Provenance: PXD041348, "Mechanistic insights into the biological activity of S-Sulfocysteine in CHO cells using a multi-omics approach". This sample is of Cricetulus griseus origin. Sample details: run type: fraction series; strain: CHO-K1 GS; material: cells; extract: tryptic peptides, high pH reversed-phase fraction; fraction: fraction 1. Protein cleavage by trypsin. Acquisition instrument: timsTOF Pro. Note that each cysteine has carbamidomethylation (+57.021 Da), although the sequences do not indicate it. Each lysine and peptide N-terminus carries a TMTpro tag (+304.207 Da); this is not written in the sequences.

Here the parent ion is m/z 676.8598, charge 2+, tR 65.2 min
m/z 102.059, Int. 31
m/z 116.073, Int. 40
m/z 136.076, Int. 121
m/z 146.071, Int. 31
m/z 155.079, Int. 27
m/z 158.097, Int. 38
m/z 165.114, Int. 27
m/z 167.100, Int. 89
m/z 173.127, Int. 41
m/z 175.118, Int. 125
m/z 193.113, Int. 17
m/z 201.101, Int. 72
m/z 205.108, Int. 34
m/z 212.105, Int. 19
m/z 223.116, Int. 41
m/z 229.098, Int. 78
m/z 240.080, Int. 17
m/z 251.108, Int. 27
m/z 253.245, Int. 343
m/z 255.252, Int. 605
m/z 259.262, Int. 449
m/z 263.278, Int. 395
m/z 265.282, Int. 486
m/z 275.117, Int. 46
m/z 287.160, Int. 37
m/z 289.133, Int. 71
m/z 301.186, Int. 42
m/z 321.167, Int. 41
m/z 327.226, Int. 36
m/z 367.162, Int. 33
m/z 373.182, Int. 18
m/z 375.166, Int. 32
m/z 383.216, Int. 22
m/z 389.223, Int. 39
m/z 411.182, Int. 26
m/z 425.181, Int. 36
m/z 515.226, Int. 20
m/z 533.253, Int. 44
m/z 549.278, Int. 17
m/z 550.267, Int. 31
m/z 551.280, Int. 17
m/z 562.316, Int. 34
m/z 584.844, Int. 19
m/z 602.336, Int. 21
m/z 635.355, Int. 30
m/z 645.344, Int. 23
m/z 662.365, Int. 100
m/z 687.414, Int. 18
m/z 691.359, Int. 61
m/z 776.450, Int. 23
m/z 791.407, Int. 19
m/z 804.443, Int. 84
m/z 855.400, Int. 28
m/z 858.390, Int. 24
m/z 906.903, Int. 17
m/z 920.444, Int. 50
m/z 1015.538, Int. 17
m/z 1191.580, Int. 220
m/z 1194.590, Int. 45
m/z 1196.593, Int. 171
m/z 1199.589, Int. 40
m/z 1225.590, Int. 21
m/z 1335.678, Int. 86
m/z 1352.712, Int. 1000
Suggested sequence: QEEIPNYR
ID confidence: 85%
Alternative assignments: none close
Modified residues: only the fixed ones
Molecular formula: C53[13C]7H94N14[15N]2O19
Share of listed intensity explained: 28%
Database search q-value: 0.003
Observed mass: 1351.705 Da
Order taken from the database: P5-N6
Interpreted peaks:
m/z 102.059, Int. 31 = unassigned
m/z 116.073, Int. 40 = unassigned
m/z 136.076, Int. 121 = imm. Y
m/z 146.071, Int. 31 = unassigned
m/z 155.079, Int. 27 = unassigned
m/z 158.097, Int. 38 = unassigned
m/z 165.114, Int. 27 = unassigned
m/z 167.100, Int. 89 = unassigned
m/z 173.127, Int. 41 = unassigned
m/z 175.118, Int. 125 = y1
m/z 193.113, Int. 17 = unassigned
m/z 201.101, Int. 72 = unassigned
m/z 205.108, Int. 34 = unassigned
m/z 212.105, Int. 19 = unassigned
m/z 223.116, Int. 41 = unassigned
m/z 229.098, Int. 78 = unassigned
m/z 240.080, Int. 17 = unassigned
m/z 251.108, Int. 27 = unassigned
m/z 253.245, Int. 343 = unassigned
m/z 255.252, Int. 605 = unassigned
m/z 259.262, Int. 449 = unassigned
m/z 263.278, Int. 395 = unassigned
m/z 265.282, Int. 486 = unassigned
m/z 275.117, Int. 46 = unassigned
m/z 287.160, Int. 37 = unassigned
m/z 289.133, Int. 71 = unassigned
m/z 301.186, Int. 42 = unassigned
m/z 321.167, Int. 41 = unassigned
m/z 327.226, Int. 36 = unassigned
m/z 367.162, Int. 33 = unassigned
m/z 373.182, Int. 18 = unassigned
m/z 375.166, Int. 32 = unassigned
m/z 383.216, Int. 22 = unassigned
m/z 389.223, Int. 39 = unassigned
m/z 411.182, Int. 26 = unassigned
m/z 425.181, Int. 36 = unassigned
m/z 515.226, Int. 20 = unassigned
m/z 533.253, Int. 44 = unassigned
m/z 549.278, Int. 17 = y4
m/z 550.267, Int. 31 = unassigned
m/z 551.280, Int. 17 = unassigned
m/z 562.316, Int. 34 = b2
m/z 584.844, Int. 19 = unassigned
m/z 602.336, Int. 21 = unassigned
m/z 635.355, Int. 30 = unassigned
m/z 645.344, Int. 23 = unassigned
m/z 662.365, Int. 100 = y5
m/z 687.414, Int. 18 = unassigned
m/z 691.359, Int. 61 = b3
m/z 776.450, Int. 23 = a4
m/z 791.407, Int. 19 = y6
m/z 804.443, Int. 84 = b4
m/z 855.400, Int. 28 = unassigned
m/z 858.390, Int. 24 = unassigned
m/z 906.903, Int. 17 = unassigned
m/z 920.444, Int. 50 = y7
m/z 1015.538, Int. 17 = b6
m/z 1191.580, Int. 220 = unassigned
m/z 1194.590, Int. 45 = unassigned
m/z 1196.593, Int. 171 = unassigned
m/z 1199.589, Int. 40 = unassigned
m/z 1225.590, Int. 21 = unassigned
m/z 1335.678, Int. 86 = unassigned
m/z 1352.712, Int. 1000 = parent